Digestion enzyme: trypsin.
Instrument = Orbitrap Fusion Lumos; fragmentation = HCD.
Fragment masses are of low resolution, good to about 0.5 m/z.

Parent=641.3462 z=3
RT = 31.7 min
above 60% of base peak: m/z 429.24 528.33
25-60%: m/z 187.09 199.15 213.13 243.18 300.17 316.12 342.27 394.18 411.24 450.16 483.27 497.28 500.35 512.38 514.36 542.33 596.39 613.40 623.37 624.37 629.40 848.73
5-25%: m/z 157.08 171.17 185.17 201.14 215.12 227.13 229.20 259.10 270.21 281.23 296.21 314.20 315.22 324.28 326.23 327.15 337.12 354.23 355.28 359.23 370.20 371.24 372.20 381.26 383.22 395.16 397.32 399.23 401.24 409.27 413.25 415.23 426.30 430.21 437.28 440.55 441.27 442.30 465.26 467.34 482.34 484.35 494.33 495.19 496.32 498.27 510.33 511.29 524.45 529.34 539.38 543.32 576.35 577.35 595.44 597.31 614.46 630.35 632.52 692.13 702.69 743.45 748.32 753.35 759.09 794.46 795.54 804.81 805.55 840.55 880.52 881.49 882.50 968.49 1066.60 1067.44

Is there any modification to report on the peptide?
No, none.

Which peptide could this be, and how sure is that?
LLSPEKDPDALNPTNLGK (95%)

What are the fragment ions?
m/z 629.40: y6
m/z 743.45: y7
m/z 692.13: y13 2+
m/z 848.73: y16 2+
m/z 227.13: b2
m/z 314.20: b3
m/z 411.24: b4
m/z 880.52: b8
m/z 1066.60: b10
m/z 296.21: b3-H2O
m/z 199.15: a2
m/z 630.35: y6 13C

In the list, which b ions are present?
b2, b3, b4, b8 and b10.

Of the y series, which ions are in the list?
y6, y7, y13 and y16.